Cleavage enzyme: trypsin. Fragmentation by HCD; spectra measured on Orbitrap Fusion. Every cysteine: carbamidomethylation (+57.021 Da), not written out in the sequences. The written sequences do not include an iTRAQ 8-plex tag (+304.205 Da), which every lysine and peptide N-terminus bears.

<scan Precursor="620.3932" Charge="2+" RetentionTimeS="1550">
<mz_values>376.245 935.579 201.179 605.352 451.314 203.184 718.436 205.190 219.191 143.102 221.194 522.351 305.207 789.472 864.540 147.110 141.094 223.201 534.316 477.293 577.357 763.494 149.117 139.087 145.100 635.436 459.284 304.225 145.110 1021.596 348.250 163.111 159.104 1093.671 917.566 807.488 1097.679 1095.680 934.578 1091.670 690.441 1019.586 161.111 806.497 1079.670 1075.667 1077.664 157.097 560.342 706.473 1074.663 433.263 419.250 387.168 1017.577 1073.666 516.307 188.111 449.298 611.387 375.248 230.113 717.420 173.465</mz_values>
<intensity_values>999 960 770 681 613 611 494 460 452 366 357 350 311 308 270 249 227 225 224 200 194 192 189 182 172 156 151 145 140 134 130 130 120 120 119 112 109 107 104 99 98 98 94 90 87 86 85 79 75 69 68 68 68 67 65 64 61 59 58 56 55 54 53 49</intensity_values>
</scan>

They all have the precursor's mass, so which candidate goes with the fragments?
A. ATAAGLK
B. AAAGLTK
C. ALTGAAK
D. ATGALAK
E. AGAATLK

Choice D, ATGALAK. Ion matches (b and y): 6 for A, 4 for B, 6 for C, 12 for D and 4 for E.

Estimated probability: 99%
Fragment assignments: 451.314: y1 +K; 522.351: y2 +A; 635.436: y3 +L; 706.473: y4 +A; 763.494: y5 +G; 864.540: y6 +T; 376.245: b1 +A; 477.293: b2 +T; 534.316: b3 +G; 605.352: b4 +A; 718.436: b5 +L; 789.472: b6 +A; 459.284: b2-H2O; 516.307: b3-H2O; 348.250: a1; 449.298: a2; 577.357: a4; 690.441: a5; 611.387: precursor-H2O^2; 230.113: int. TGA